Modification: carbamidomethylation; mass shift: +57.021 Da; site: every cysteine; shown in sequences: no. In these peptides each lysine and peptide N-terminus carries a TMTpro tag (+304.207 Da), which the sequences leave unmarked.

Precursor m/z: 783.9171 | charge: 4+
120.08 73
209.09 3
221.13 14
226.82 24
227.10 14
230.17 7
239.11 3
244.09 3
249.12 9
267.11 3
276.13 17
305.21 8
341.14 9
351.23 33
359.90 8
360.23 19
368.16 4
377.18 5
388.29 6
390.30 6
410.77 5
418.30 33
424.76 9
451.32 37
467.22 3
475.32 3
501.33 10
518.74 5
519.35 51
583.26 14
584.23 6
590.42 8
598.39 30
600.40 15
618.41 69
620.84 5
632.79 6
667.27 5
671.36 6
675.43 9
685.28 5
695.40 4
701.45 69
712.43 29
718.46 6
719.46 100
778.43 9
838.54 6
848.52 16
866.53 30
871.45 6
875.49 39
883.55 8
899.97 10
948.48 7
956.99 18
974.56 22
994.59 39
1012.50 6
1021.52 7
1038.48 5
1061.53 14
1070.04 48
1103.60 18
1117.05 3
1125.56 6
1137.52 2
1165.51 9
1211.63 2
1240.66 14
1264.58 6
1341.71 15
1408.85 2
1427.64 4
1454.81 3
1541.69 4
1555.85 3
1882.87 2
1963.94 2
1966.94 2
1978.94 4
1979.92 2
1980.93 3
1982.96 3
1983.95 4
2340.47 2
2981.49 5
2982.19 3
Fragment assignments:
m/z 120.08: imm. F
m/z 209.09: int. PE-H2O
m/z 221.13: int. TF-CO
m/z 227.10: int. PE
m/z 239.11: int. TH
m/z 244.09: int. EN
m/z 249.12: int. TF
m/z 267.11: int. HE
m/z 276.13: int. FQ
m/z 305.21: intact tag
m/z 341.14: int. PEN
m/z 368.16: int. THE
m/z 377.18: int. TFQ
m/z 390.30: a1
m/z 418.30: b1
m/z 451.32: y1
m/z 467.22: int. THEV
m/z 501.33: b2-H2O
m/z 519.35: b2
m/z 584.23: int. PENGGE
m/z 590.42: a3
m/z 598.39: y2
m/z 600.40: b3-H2O
m/z 618.41: b3
m/z 620.84: y7(2+)
m/z 671.36: y8(2+)
m/z 695.40: y3-NH3
m/z 701.45: b4-H2O
m/z 712.43: y3
m/z 719.46: b4
m/z 778.43: y10(2+)
m/z 838.54: a5
m/z 848.52: b5-H2O
m/z 866.53: b5
m/z 871.45: y12(2+)
m/z 875.49: y4
m/z 899.97: y13(2+)
m/z 948.48: y14-NH3(2+)
m/z 956.99: y14(2+)
m/z 974.56: y5
m/z 994.59: b6
m/z 1012.50: y15-H2O(2+)
m/z 1021.52: y15(2+)
m/z 1061.53: y16-NH3(2+)
m/z 1070.04: y16(2+)
m/z 1103.60: y6
m/z 1125.56: y17-NH3(2+)
m/z 1240.66: y7
m/z 1341.71: y8
m/z 1555.85: y10
First choice: LTVTFQPENGGETITHEVYNFK
P(correct): 99%
Precursor mass error: -1.0 ppm; Intensity explained: 80%; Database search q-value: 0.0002; Protein: Isocitrate dehydrogenase [NADP] (icdA, Q6MH39); Neutral mass: 3131.639 Da; Residues the ladder does not order: G11-E12, T13-I14

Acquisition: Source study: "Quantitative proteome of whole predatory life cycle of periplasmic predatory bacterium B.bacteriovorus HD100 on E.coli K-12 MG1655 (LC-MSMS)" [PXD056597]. Species of origin: Bdellovibrio bacteriovorus HD100. Sample conditions: strain: HD100 and K-12 MG1655; material: cell pellet; genotype: wild type; medium: Ca/HEPES buffer. For digestion, trypsin was used. Instrument = Orbitrap Fusion Lumos.